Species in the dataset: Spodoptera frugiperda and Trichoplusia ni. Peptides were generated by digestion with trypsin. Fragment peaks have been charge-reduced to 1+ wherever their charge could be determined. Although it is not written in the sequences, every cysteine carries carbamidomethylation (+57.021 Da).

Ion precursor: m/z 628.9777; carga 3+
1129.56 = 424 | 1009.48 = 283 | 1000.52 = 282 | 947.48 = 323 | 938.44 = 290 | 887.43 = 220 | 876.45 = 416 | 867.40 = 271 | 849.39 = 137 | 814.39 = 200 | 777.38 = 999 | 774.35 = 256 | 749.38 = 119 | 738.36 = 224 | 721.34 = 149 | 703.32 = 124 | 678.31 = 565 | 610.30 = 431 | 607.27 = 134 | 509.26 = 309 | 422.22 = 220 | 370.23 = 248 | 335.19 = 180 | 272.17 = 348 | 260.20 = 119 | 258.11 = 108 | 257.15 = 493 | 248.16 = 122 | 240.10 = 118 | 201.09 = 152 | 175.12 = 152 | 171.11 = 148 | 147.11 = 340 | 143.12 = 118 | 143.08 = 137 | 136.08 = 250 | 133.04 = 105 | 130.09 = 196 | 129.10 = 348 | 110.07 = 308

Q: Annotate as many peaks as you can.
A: 129.10 (y1-H2O); 130.09 (y1-NH3); 136.08 (Imm-Y); 143.08 (AA internal); 143.12 (AV-CO internal); 147.11 (y1); 171.11 (AV internal); 201.09 (AE internal); 240.10 (EQ-H2O internal); 248.16 (y2); 258.11 (EQ internal); 335.19 (y3); 422.22 (y4); 509.26 (y5); 607.27 (b5); 610.30 (y6); 678.31 (b6); 721.34 (y7-NH3); 738.36 (y7); 749.38 (a7); 777.38 (b7); 814.39 (y16++); 849.39 (y8-H2O); 867.40 (y8); 876.45 (b8); 938.44 (y9); 947.48 (b9); 1000.52 (b10-H2O); 1009.48 (y10); 1129.56 (b11-H2O)

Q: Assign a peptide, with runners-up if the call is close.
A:
  KEEGYAVVAAEQTSSSTK (prob. 0.99)

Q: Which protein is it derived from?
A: tRNA (guanosine(18)-2'-O)-methyltransferase TARBP1 (LOC118265605, A0A9R0CZ49, Spodoptera frugiperda), residues 1330 to 1347 (not unique: other genes encoding it, 1).

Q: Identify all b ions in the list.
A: b5, b6, b7, b8 and b9.

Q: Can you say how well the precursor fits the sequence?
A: The theoretical value, m/z 628.9777, yields a relative error of 0.0 ppm.